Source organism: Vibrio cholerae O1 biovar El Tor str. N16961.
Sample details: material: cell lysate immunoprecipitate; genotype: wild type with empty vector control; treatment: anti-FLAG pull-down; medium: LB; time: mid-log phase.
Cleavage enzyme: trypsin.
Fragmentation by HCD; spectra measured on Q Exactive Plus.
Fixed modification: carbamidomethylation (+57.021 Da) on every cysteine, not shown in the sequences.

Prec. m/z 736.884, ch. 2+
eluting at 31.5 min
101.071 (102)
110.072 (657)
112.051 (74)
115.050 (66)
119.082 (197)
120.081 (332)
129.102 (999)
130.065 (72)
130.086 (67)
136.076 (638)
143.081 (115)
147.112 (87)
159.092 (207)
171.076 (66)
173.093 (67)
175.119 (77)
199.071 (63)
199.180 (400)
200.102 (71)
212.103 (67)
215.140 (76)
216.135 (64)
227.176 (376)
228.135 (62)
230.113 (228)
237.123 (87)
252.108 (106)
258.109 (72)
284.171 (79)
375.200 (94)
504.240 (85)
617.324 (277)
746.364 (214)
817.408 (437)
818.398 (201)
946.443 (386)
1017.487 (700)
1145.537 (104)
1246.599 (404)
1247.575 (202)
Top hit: ILTQAEAEIEAER 99%
Molecular formula: C62H105N17O24; Theoretical neutral mass: 1471.7518 Da; Explained intensity: 47%; Cleavages seen: 10 of 12; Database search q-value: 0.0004; From protein: ATP synthase subunit b (atpF, Q9KNH1); Residues: 101-113; Order not fixed by the main ion series: A11-E12
Assignments:
- immonium Q, 101.07
- y1, 175.12
- a2, 199.18
- internal QA, 200.10
- internal TQ-18, 212.10
- internal LT, 215.14
- b2, 227.18
- internal TQ, 230.11
- y3, 375.20
- y4, 504.24
- y5, 617.32
- y6, 746.36
- y7, 817.41
- y8, 946.44
- y9, 1017.49
- y10, 1145.54
- y11, 1246.60